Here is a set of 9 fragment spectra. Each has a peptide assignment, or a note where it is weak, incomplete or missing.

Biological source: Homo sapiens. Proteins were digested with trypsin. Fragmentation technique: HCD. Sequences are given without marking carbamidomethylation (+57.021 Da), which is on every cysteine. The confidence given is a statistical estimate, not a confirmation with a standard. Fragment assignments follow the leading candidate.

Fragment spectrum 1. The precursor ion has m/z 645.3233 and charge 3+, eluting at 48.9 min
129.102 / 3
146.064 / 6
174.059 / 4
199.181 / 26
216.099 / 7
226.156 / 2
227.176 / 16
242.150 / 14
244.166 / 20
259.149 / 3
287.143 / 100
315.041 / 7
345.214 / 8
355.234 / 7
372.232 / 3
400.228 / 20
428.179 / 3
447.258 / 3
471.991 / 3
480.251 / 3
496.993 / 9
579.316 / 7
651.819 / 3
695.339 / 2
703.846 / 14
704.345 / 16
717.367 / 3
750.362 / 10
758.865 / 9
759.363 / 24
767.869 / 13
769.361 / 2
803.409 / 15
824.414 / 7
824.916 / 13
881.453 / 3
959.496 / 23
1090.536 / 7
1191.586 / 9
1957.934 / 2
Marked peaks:
129.102,y1-18
146.064,a1
174.059,b1
199.181,int LL-28
216.099,int QS
226.156,y2-18
227.176,int LL
242.150,int LQ
244.166,y2
259.149,a2
287.143,b2
345.214,y3
355.234,int LLQ
372.232,a3
400.228,b3
480.251,y9(2+)
579.316,y5
651.819,y12-17(2+)
703.846,y13(2+)
704.345,y13(2+) iso1
758.865,y14-18(2+)
759.363,y14-17(2+)
767.869,y14(2+)
803.409,y7
824.414,y15(2+)
824.916,y15(2+) iso1
959.496,y9
1090.536,y10
1191.586,y11
Candidate: (+42.01)-MLLQSQTMGVSHSFTPK
Certainty: confident, 99%
Close rivals: none found
Modified residues: acetylation on the N-terminus
Chemical formula: C84H136N22O26S2
Calculated monoisotopic mass: 1932.9438 Da
Backbone bonds with an ion: 11 of 16
Organism: Homo sapiens

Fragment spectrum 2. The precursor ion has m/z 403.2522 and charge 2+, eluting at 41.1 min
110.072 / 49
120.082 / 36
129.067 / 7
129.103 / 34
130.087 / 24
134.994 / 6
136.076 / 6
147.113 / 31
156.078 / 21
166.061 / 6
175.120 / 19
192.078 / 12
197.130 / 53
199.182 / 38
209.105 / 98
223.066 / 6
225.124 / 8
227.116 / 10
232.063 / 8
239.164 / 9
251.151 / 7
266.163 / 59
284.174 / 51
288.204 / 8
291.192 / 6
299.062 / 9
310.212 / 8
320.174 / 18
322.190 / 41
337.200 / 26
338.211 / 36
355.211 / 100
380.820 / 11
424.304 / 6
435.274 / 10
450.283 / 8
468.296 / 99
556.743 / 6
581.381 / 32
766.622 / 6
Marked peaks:
110.072,immonium H
129.103,y1-18
130.087,y1-17
147.113,y1
197.130,a2
209.105,int AH
225.124,b2
266.163,y2-18
284.174,y2
291.192,y5(2+)
310.212,a3
322.190,int LAH
337.200,y3-18
338.211,b3
355.211,y3
435.274,int LLAH
450.283,y4-18
468.296,y4
581.381,y5
Candidate: (-17.03)-QLLLAHK
Certainty: confident, 99%
Close rivals: none found
Modified residues: cyclisation to pyroglutamate on the N-terminus
Chemical formula: C38H64N10O9
Calculated monoisotopic mass: 804.4858 Da
Backbone bonds with an ion: 5 of 6

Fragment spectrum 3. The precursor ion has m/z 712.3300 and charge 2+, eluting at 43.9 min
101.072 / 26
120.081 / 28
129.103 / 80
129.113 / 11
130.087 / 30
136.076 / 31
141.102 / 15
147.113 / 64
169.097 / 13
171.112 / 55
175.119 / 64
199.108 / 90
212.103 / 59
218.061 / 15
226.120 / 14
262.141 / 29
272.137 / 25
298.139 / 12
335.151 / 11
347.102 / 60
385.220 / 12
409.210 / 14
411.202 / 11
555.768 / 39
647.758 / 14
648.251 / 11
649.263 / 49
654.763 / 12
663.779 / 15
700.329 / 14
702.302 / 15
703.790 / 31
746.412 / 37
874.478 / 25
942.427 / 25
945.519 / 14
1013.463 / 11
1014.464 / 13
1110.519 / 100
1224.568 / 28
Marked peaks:
101.072,immonium Q
120.081,immonium F
129.103,y1-18
130.087,y1-17
136.076,immonium Y
141.102,int PA-28
147.113,y1
169.097,int PA
171.112,a2
199.108,b2
212.103,int PN
262.141,y2
409.210,y3
411.202,int PANQ
555.768,y9(2+)
700.329,y5
942.427,y7
1013.463,y8
1014.464,b9
1110.519,y9
1224.568,y10
Candidate: TPNPANQYQFDK selected as M+1
Certainty: likely, 75%
Close rivals: TPN(+0.98)PANQYQFDK (unlikely, 15%)
Organism: Homo sapiens

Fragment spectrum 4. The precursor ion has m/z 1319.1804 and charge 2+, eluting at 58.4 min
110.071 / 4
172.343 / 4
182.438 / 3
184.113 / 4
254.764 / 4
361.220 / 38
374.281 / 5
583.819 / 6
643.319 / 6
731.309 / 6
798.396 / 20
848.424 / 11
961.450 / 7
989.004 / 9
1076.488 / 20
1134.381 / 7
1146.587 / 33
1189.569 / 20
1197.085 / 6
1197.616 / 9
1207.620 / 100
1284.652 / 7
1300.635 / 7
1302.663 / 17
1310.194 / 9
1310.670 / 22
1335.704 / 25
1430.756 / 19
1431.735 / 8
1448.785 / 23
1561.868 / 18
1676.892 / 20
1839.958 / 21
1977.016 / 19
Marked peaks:
110.071,immonium H
361.220,y3
643.319,b6-18
731.309,int PAFHYD
798.396,b7
848.424,y8
961.450,b8
989.004,y17(2+)
1076.488,b9
1146.587,y20(2+)
1189.569,b10
1207.620,y11
1284.652,b11-18
1302.663,b11
1310.194,precursor-18(2+)
1310.670,precursor-17(2+)
1335.704,y12
1430.756,b12
1448.785,y13
1561.868,y14
1676.892,y15
1839.958,y16
1977.016,y17
Candidate: MLTPAFHYDILKPYVGLMADSVR
Certainty: probable, 90%
Close rivals: none found
Modified residues: none
Chemical formula: C122H189N29O32S2
Calculated monoisotopic mass: 2636.3495 Da
Backbone bonds with an ion: 10 of 22
Organism: Homo sapiens

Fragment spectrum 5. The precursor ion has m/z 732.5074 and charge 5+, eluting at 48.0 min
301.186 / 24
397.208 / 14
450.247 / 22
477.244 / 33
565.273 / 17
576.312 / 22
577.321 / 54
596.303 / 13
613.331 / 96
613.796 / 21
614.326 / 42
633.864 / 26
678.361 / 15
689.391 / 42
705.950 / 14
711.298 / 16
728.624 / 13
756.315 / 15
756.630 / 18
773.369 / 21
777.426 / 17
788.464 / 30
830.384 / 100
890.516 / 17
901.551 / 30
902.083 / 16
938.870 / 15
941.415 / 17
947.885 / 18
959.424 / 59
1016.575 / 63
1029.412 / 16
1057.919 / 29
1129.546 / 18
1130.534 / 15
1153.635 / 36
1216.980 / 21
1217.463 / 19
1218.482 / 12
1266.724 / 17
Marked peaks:
301.186,y3
397.208,int PGLE
565.273,y11(2+)
596.303,y6-17
613.331,y6
613.796,y12(2+)
711.298,b12(2+)
773.369,y7
830.384,y8
938.870,b16-18(2+)
941.415,y9-18
947.885,b16(2+)
959.424,y9
1029.412,b17(2+)
1057.919,b18(2+)
1129.546,y11
1216.980,b21(2+)
Candidate: YADAGHVCHLCHPN(+0.98)CTYGCTGPGLEGCPTNGPK
Certainty: probable, 90%
Close rivals: none found
Modified residues: deamidation on N14
Chemical formula: C151H224N46O51S5
Calculated monoisotopic mass: 3657.4952 Da
Backbone bonds with an ion: 11 of 32
Organism: Homo sapiens

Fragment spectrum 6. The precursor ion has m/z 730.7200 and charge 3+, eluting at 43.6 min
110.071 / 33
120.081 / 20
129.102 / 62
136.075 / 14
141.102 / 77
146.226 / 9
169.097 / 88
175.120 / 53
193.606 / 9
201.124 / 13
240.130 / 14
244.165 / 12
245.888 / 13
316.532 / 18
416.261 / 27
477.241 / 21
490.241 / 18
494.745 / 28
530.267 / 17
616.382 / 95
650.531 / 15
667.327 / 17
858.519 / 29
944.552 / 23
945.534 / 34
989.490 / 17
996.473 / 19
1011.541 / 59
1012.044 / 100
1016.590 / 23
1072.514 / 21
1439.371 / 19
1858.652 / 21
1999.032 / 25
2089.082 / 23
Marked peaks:
110.071,immonium H
141.102,a2
169.097,b2
175.120,y1
201.124,int IS
416.261,y3
490.241,int PASPH
616.382,y5
858.519,y7
945.534,y8
1011.541,y19(2+)
1012.044,y19(2+) iso1
1016.590,y9
1999.032,b20-17
Candidate: PAPASPHISSQTASQ(+0.98)LSLLQR
Certainty: likely, 80%
Close rivals: PAPASPHISSQ(+0.98)TASQLSLLQR (unlikely, 10%)
Organism: Homo sapiens

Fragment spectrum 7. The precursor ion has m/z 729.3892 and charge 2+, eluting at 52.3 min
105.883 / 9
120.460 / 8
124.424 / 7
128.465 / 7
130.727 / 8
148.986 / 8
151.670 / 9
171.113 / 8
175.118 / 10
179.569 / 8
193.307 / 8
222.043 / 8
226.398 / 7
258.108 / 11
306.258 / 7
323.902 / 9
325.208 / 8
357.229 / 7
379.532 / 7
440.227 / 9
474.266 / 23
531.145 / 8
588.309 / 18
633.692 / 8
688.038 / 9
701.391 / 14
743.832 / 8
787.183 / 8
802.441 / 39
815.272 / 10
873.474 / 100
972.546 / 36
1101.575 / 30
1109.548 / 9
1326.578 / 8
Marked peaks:
171.113,b2
175.118,y1
258.108,int QE
474.266,y4
588.309,y5
701.391,y6
802.441,y7
873.474,y8
972.546,y9
Candidate: LGGQEVATLNPTTR selected as M+1
Certainty: probable, 90%
Close rivals: none found
Modified residues: none
Chemical formula: C61H105N19O22
Calculated monoisotopic mass: 1455.7682 Da
Backbone bonds with an ion: 8 of 13
Organism: Homo sapiens

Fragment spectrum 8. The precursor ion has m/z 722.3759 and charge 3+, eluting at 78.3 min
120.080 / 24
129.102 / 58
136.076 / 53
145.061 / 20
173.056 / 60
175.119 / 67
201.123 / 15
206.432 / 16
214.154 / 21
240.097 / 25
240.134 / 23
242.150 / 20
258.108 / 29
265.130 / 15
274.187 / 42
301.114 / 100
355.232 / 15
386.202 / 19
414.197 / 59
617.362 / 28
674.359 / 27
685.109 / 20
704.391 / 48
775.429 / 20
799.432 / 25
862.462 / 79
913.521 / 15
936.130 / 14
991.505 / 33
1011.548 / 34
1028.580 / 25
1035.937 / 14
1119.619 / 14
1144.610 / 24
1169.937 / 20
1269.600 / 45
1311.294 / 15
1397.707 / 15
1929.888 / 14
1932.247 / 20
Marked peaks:
136.076,immonium Y
145.061,a1
173.056,b1
175.119,y1
201.123,int SL
214.154,int QI-28
242.150,int QI
274.187,y2
301.114,b2
355.232,int QIL
386.202,a3
414.197,b3
617.362,y5
704.391,y6
775.429,y7
862.462,y8
991.505,y9
1011.548,b8
1269.600,y11
Candidate: (+43.01)-EQILLQKDYESASLTEVR
Certainty: confident, 99%
Close rivals: none found
Modified residues: carbamylation on the N-terminus
Chemical formula: C93H153N25O34
Calculated monoisotopic mass: 2164.1012 Da
Backbone bonds with an ion: 12 of 17
Organism: Homo sapiens

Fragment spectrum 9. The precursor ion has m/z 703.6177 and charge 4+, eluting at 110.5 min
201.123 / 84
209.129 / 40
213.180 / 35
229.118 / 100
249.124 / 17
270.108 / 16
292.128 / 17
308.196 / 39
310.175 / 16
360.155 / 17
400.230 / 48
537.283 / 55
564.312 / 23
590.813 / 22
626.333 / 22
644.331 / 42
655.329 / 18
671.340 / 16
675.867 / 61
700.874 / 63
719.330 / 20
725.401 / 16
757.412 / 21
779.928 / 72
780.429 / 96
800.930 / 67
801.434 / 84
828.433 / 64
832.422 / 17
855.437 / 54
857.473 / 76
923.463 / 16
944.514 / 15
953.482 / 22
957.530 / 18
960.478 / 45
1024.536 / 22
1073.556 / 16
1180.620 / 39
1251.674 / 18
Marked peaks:
201.123,a2
229.118,b2
270.108,int PGD
310.175,b3-18
400.230,y3
537.283,y4
644.331,y11(2+)
700.874,y12(2+)
757.412,y13(2+)
800.930,y14(2+)
801.434,y14(2+) iso1
857.473,y15(2+)
957.530,y17(2+)
960.478,y8
1073.556,y9
Candidate: EVVPGDSVN(+0.98)SLLSILDVITGHQHPQR
Certainty: likely, 80%
Close rivals: EVVPGDSVNSLLSILDVITGHQHPQR selected as M+1 (unlikely, 10%)
Organism: Homo sapiens